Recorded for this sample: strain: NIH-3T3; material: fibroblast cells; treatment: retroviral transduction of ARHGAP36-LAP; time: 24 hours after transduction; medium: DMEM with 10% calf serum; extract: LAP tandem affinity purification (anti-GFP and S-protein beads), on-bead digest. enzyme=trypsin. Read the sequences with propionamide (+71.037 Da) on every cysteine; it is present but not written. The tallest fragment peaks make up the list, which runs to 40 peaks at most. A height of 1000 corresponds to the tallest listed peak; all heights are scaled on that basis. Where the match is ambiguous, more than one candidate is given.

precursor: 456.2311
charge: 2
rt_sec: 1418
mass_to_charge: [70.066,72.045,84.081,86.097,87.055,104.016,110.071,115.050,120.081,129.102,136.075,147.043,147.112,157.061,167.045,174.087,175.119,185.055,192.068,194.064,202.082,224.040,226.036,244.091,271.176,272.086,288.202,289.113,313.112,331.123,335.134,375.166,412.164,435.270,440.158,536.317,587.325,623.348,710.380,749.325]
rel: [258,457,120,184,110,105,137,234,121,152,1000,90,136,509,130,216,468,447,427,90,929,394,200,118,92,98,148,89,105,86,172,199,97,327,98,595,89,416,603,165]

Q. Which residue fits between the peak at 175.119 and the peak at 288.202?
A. The interval measures 113.083 and matches leucine or isoleucine (L/I), residue mass 113.084.

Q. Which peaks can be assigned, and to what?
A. 175.119 is y1; 288.202 is y2; 435.270 is y3; 536.317 is y4; 623.348 is y5; 710.380 is y6; 202.082 is b2; 289.113 is b3; 271.176 is y2-NH3; 185.055 is b2-NH3; 272.086 is b3-NH3; 174.087 is a2; 86.097 is imm. L/I; 87.055 is imm. N; 120.081 is imm. F

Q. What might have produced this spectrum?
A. SNSSTFIR 99%

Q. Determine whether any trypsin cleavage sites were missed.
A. No, none.

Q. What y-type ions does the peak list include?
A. y1, y2, y3, y4, y5 and y6.

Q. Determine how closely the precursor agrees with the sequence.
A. With a calculated m/z of 456.2327, the error comes to -3.5 ppm.